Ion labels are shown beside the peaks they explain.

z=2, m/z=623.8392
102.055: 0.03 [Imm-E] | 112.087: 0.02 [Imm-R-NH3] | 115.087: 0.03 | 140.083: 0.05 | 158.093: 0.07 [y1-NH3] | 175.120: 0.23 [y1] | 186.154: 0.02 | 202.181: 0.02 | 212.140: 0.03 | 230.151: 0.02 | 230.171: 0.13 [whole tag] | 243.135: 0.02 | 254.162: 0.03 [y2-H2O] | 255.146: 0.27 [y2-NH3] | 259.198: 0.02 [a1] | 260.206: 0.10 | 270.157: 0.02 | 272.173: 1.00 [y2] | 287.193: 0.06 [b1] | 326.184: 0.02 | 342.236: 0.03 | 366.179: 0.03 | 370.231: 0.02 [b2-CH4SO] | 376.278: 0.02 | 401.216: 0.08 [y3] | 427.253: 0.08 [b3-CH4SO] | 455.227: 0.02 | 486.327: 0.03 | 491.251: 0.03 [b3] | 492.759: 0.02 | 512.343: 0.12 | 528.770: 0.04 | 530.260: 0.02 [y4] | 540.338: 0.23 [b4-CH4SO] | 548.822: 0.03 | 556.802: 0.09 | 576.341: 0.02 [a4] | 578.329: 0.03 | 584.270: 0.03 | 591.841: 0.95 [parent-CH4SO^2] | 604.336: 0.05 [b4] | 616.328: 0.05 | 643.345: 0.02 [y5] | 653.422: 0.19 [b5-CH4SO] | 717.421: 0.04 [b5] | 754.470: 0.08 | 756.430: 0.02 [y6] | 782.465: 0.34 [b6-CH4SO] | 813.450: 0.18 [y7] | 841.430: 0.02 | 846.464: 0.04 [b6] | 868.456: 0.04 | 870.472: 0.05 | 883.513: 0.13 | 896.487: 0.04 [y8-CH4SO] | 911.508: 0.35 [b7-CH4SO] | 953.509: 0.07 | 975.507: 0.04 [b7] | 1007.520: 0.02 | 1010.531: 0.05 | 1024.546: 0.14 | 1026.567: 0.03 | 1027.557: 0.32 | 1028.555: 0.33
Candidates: {"[TMT6plex]-GM[Oxidation]GLLEEPR": 0.99}
Monoisotopic mass: 1245.6590 Da | Mass error: +3.9 ppm | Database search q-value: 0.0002 | Taxon: Desulfitobacterium hafniense | Measured neutral mass: 1245.664 Da | Order not fixed by the main ion series: none

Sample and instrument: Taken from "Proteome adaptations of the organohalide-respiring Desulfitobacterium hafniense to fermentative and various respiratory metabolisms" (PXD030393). Sample species: Desulfitobacterium hafniense DCB-2. Sample details: strain: DCB-2; material: cells; extract: OFF-Gel peptide fraction; fraction: 02. Cleavage enzyme: trypsin. The spectra come from Orbitrap Fusion Lumos, and fragmentation was by HCD.